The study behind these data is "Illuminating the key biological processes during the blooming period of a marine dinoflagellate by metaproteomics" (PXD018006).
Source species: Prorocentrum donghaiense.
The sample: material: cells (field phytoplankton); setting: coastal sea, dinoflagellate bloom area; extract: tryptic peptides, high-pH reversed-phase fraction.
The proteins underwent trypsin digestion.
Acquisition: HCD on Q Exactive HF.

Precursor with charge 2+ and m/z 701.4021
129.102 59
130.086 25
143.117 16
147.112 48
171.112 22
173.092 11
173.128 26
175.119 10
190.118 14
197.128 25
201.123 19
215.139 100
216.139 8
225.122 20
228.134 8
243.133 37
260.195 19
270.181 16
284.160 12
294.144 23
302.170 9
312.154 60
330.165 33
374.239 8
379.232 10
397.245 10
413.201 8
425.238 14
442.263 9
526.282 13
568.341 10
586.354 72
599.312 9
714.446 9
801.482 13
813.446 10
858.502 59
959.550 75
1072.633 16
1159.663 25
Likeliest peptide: ELSLTGSKPGATIK (almost certain)
PTMs: none; Elemental formula: C61H108N16O21; Theoretical neutral mass: 1400.7875 Da; Matched intensity: 79%; Observed mass: 1400.790 Da
Peaks accounted for: y1-H2O = 129.102 | y1-NH3 = 130.086 | y1 = 147.112 | internal AT = 173.092 | internal LS-CO = 173.128 | internal LS = 201.123 | a2 = 215.139 | a2 iso1 = 216.139 | b2-H2O = 225.122 | b2 = 243.133 | y2 = 260.195 | a3 = 302.170 | b3-H2O = 312.154 | b3 = 330.165 | b4-H2O = 425.238 | b5-H2O = 526.282 | y6-H2O = 568.341 | y6 = 586.354 | y7 = 714.446 | y8 = 801.482 | y9 = 858.502 | y10 = 959.550 | y11 = 1072.633 | y12 = 1159.663